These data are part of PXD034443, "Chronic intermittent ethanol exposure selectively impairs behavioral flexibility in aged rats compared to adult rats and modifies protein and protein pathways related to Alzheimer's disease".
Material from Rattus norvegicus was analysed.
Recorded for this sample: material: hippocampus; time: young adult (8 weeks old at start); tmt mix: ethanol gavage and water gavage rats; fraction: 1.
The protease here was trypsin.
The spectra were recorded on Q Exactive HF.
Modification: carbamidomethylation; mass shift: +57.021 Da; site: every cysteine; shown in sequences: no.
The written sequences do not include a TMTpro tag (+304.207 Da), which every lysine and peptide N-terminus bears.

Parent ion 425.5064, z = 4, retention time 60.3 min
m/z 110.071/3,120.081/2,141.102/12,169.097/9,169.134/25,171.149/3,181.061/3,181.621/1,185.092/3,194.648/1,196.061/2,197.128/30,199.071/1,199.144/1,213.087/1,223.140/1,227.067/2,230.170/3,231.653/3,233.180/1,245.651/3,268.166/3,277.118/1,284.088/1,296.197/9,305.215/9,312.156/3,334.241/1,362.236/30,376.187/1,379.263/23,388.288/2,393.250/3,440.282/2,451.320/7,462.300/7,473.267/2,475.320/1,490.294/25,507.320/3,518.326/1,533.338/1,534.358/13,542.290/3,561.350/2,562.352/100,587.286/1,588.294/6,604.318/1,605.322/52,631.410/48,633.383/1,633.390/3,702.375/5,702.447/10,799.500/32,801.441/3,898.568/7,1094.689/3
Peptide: GQDPVVPAPT[-18.0106]K (prob. 0.90)
Chemical formula: C65[13C]14H129N15[15N]4O21 | Precursor mass error: +0.2 ppm | Bond coverage: 10 of 10 | Protein's organism: Rattus norvegicus | Precursor neutral mass: 1697.996 Da | Order not shown by the fragments: none
Fragment matches:
m/z 605.322: b3
m/z 631.410: y3
m/z 799.500: y5
m/z 197.128: internal PV
m/z 362.236: b1
m/z 490.294: b2
m/z 169.134: internal PV-CO
m/z 534.358: y2
m/z 141.102: internal PA-CO
m/z 702.447: y4
m/z 169.097: internal PA
m/z 296.197: internal PVV
m/z 305.215: intact tag
m/z 462.300: a2
m/z 898.568: y6
m/z 451.320: y1
m/z 588.294: b3-NH3
m/z 702.375: b4
m/z 312.156: internal DPV
m/z 268.166: internal VPA
m/z 1094.689: y8
m/z 801.441: b5
m/z 185.092: internal DP-CO
m/z 171.149: internal VV-CO
m/z 393.250: internal PVVP
m/z 473.267: b2-NH3
m/z 213.087: internal DP
m/z 334.241: a1
m/z 199.144: internal VV